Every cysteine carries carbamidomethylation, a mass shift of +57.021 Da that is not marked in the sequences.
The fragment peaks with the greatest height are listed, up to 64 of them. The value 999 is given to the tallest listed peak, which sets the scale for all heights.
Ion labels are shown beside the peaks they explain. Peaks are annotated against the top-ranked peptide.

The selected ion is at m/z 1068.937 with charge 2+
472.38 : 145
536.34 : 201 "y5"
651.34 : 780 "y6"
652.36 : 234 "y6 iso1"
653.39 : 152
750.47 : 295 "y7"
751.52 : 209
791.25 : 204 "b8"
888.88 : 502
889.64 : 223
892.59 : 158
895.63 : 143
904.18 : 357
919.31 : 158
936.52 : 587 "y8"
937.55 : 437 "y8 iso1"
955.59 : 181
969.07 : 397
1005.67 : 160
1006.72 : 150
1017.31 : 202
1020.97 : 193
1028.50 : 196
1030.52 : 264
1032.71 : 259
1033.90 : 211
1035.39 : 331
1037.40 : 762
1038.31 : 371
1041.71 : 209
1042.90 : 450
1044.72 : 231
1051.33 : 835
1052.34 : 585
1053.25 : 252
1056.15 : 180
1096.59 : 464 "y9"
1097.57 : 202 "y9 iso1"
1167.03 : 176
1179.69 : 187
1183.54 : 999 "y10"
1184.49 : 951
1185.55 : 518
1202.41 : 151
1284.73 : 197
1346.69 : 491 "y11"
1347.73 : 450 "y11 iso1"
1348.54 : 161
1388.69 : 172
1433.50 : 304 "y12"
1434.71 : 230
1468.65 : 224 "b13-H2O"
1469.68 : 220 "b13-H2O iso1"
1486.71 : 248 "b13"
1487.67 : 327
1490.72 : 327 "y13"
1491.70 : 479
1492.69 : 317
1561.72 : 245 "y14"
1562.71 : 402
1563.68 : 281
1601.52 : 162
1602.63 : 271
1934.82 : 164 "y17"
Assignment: TTEEDAGSYSCWVDNAM(+15.99)GK
Reliability: very likely, 90%
PTMs: oxidation on M17
Molecular formula: C87H129N23O36S2
Monoisotopic mass: 2135.8412 Da
Backbone bonds with an ion: 11 of 18
Source protein: Neural cell adhesion molecule L1-like protein (Chl1, P70232)
Position in protein: 484-502
Taxon: Mus musculus

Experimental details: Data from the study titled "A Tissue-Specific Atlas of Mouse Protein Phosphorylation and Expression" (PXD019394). The sample was sourced from Mus musculus. Recorded for this sample: run type: fraction series; material: brain; extract: whole proteome, in-gel tryptic digest; fraction: 3. Proteins were digested with trypsin. The instrument was LTQ Orbitrap, and the fragmentation method was CID. Low-resolution MS/MS; allow 0.5 m/z on fragment masses.